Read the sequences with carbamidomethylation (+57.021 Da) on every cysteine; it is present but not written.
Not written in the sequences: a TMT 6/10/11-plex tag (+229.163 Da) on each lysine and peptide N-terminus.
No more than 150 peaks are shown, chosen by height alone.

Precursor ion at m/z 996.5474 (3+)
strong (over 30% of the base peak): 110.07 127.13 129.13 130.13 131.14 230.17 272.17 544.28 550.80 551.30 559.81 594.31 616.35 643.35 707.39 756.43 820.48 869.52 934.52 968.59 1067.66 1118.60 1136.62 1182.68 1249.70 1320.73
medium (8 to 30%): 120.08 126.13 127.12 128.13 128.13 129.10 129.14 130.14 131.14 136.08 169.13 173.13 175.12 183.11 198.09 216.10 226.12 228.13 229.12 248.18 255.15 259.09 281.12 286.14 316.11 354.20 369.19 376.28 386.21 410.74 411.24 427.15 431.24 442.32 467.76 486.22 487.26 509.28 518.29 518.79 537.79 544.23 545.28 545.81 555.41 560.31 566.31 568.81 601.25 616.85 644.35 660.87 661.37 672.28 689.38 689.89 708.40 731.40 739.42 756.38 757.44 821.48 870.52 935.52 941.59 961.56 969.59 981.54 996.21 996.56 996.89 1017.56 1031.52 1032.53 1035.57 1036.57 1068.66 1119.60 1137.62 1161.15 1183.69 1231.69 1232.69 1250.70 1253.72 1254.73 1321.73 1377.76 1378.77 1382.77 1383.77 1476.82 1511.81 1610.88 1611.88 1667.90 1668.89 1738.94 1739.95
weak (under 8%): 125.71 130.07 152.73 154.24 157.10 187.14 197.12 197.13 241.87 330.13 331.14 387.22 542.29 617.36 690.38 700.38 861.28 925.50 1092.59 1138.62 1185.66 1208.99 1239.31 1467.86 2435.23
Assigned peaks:
tag reporter: 126.13
tag reporter: 127.12
tag reporter: 127.13
tag reporter: 128.13
tag reporter: 128.13
internal GV-CO: 129.10
tag reporter: 129.13
tag reporter: 129.14
tag reporter: 130.13
tag reporter: 130.14
tag reporter: 131.14
tag reporter: 131.14
Y immonium: 136.08
internal GV: 157.10
y1: 175.12
internal NT-H2O: 198.09
internal NT: 216.10
internal LN: 228.13
internal VE: 229.12
cleaved tag: 230.17
y2-NH3: 255.15
internal EE: 259.09
y2: 272.17
internal GVE: 286.14
internal EAD: 316.11
internal EEA: 330.13
y3-NH3: 369.19
y3: 386.21
internal TTIA: 387.22
b2: 431.24
y4: 487.26
y5: 544.28
y5 isotope: 545.28
a3: 566.31
b3: 594.31
y6: 643.35
y6 isotope: 644.35
b4-H2O: 689.38
b4-H2O isotope: 690.38
b4: 707.39
b4 isotope: 708.40
y7-NH3: 739.42
y7: 756.43
y7 isotope: 757.44
b5: 820.48
b5 isotope: 821.48
y8: 869.52
y8 isotope: 870.52
b6: 934.52
b6 isotope: 935.52
y9: 968.59
y9 isotope: 969.59
b7-H2O: 1017.56
b7: 1035.57
b7 isotope: 1036.57
y10: 1067.66
y10 isotope: 1068.66
b8-H2O: 1118.60
b8-H2O isotope: 1119.60
b8: 1136.62
b8 isotope: 1137.62
b8 2nd isotope: 1138.62
y11: 1182.68
y11 isotope: 1183.69
b9-H2O: 1231.69
b9-H2O isotope: 1232.69
b9: 1249.70
b9 isotope: 1250.70
y12: 1253.72
y12 isotope: 1254.73
b10: 1320.73
b10 isotope: 1321.73
b11: 1377.76
b11 isotope: 1378.77
y13: 1382.77
y13 isotope: 1383.77
b12: 1476.82
y14: 1511.81
y15: 1610.88
y15 isotope: 1611.88
y16: 1667.90
y16 isotope: 1668.89
y17: 1738.94
y17 isotope: 1739.95
Best candidate: SNYLLNTTIAGVEEADVVLLVGTNPR [99%]
Modified residues: only the fixed ones; Molecular formula: C129[13C]4H220N33[15N]O43; Monoisotopic mass: 2986.6178 Da; Mass error: +0.9 ppm; Intensity explained: 69%; Cleavages seen: 24 of 25; Precursor neutral mass: 2986.620 Da

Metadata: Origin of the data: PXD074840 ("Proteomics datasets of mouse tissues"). In terms of species, the sample is from Mus musculus. Conditions of this sample: strain: C57BL/6N; sex: male and female mixed in TMT set. The peptides result from digestion with trypsin. Instrument used: Orbitrap Exploris 240. Fragmentation used: HCD.